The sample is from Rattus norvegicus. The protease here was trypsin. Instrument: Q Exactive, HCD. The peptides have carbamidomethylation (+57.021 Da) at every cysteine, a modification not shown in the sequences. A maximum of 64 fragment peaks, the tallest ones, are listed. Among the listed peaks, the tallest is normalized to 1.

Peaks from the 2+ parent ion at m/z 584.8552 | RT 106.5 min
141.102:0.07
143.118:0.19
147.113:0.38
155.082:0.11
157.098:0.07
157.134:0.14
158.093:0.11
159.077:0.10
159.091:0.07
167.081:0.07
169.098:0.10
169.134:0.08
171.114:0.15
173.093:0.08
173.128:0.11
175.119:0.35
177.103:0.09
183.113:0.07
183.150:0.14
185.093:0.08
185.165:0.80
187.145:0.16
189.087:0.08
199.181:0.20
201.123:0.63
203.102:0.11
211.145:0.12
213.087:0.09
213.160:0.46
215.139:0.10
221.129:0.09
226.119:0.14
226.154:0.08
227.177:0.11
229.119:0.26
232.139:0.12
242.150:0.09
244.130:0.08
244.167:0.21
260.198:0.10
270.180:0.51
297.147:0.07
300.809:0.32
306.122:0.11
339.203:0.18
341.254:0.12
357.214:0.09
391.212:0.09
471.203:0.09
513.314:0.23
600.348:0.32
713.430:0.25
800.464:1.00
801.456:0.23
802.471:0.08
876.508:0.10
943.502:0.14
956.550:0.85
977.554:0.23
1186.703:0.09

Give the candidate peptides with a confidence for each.
VLGVSLSPALGR
Chance of being right: 99%

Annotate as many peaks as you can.
141.102: internal-PA-CO, 143.118: internal-LG-CO, 157.098: internal-GV, 158.093: y1-NH3, 167.081: internal-SP-H2O, 169.098: internal-PA, 171.114: internal-LG, 173.128: internal-SL-CO, 175.119: y1, 183.113: internal-SL-H2O, 185.093: internal-SP, 185.165: a2, 201.123: internal-SL, 213.160: b2, 226.119: internal-GVS-H2O, 232.139: y2, 242.150: internal-ALG, 244.130: internal-GVS, 270.180: b3, 339.203: internal-PALG, 357.214: y7(2+), 513.314: y5, 600.348: y6, 713.430: y7, 800.464: y8, 956.550: y10

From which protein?
Glycolipid transfer protein domain containing 2 (Gltpd2, A0A8I5Y8A9), residues 2 to 13 (shared; other genes: 1).

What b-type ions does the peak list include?
b2 and b3.

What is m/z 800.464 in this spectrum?
Peak m/z 800.464 -> y8: the last 8 residues (SLSPALGR), charge 1+.

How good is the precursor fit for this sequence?
Using the theoretical m/z of 584.8561, one obtains an error of -1.5 ppm.